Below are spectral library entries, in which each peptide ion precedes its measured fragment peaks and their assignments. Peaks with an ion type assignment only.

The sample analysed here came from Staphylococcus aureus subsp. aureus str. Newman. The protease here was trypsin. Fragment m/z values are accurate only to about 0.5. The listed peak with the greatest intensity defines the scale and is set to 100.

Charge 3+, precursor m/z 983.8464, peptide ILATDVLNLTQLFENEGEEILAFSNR
376.4[28] [y3]  523.4[69] [y4]  594.4[97] [y5]  595.4[33] [y5 isotope]  613.4[22] [b6]
707.5[63] [y6]  726.6[21] [b7]  820.5[22] [y7]  828.3[22] [y14²⁺]  908.4[58] [b16²⁺]
936.6[28] [b17²⁺ or b9-NH3]  949.7[33] [y8]  1065.7[33] [b19²⁺]  1112.8[36] [y19²⁺]  1118.7[21] [y10-NH3]
1122.4[100] [b20²⁺]  1135.7[38] [y10]  1179.1[74] [b21²⁺]  1182.7[41] [b11]  1278.9[35] [b23-H2O²⁺ or b12-NH3]
1287.8[55] [b23²⁺]  1361.7[28] [y12-NH3]  1362.8[23] [y12-NH3 isotope]  1443.1[17] [b13]
Assignment confidence: near certain